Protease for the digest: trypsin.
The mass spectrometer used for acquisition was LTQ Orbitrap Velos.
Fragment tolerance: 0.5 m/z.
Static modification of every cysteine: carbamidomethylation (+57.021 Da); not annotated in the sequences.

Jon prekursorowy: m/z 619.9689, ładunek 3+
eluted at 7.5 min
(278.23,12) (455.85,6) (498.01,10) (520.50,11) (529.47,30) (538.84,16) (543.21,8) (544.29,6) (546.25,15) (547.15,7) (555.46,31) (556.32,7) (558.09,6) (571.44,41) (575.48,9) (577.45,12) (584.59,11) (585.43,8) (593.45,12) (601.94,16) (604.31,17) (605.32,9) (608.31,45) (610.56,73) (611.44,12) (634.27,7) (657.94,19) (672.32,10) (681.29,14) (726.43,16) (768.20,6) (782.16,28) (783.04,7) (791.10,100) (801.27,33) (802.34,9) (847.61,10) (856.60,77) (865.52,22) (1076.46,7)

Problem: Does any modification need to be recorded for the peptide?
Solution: No reportable modification.

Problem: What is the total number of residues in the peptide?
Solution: A total of 14 residues.

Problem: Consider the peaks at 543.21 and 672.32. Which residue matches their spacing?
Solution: The gap is 129.11, which matches glutamate (E), residue mass 129.04.

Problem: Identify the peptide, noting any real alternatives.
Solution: KEREEEFKTHHEMK
Estimated probability: 0.99
Alternatives: -

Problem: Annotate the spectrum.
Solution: 791.10 -> b12++, 856.60 -> b13++, 571.44 -> b13+++, 801.27 -> b6 or y12++, 529.47 -> y8++, 782.16 -> y6 or b12-H2O++, 865.52 -> y13++, 657.94 -> b10++, 538.84 -> b8++, 726.43 -> b11++, 681.29 -> y5, 577.45 -> y13+++, 278.23 -> y2, 672.32 -> b5, 847.61 -> b13-H2O++, 543.21 -> b4, 1076.46 -> b8, 455.85 -> y7++